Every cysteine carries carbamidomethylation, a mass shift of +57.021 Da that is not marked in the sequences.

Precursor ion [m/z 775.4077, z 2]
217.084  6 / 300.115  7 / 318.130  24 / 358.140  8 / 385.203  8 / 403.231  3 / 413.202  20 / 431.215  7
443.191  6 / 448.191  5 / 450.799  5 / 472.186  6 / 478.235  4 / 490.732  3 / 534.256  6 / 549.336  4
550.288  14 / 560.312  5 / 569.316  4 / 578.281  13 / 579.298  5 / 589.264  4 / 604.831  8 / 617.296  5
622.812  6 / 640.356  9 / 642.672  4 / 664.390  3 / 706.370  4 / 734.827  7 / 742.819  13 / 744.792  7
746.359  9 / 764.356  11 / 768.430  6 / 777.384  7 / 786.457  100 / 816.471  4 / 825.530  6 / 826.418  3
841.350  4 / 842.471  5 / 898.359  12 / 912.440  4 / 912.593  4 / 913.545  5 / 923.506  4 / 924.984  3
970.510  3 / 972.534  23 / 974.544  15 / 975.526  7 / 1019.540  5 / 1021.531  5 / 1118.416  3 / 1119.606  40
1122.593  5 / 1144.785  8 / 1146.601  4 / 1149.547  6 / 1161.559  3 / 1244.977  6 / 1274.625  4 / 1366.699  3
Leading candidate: TDTIFWPGCLLVK (confidence 90%)
Molecular formula: C73H112N16O19S | Calculated mass: 1548.8010 Da | Share of listed intensity explained: 50% | Protein: Platelet-derived growth factor C (PDGFC, Q9NRA1) | Protein positions: 266-278 | Stretches of unproven order: T1-D2, P7-K13
Ion assignments:
786.457  y7
1119.606  y9
318.130  b3
972.534  y8
413.202  b4-H2O
550.288  a5
578.281  b5
764.356  b6
746.359  b6-H2O
300.115  b3-H2O
431.215  b4
217.084  b2
560.312  y9(2+)

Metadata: Species sampled: Homo sapiens. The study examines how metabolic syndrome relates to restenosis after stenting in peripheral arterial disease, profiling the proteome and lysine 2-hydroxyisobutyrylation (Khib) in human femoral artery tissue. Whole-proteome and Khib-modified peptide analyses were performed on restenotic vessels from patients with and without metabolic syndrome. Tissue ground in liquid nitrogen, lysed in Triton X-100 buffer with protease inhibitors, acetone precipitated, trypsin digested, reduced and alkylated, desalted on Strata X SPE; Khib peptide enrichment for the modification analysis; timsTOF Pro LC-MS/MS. Proteins were subjected to digestion with trypsin. The data come from timsTOF Pro. The software merged each recognised isotope cluster into one peak at charge 1.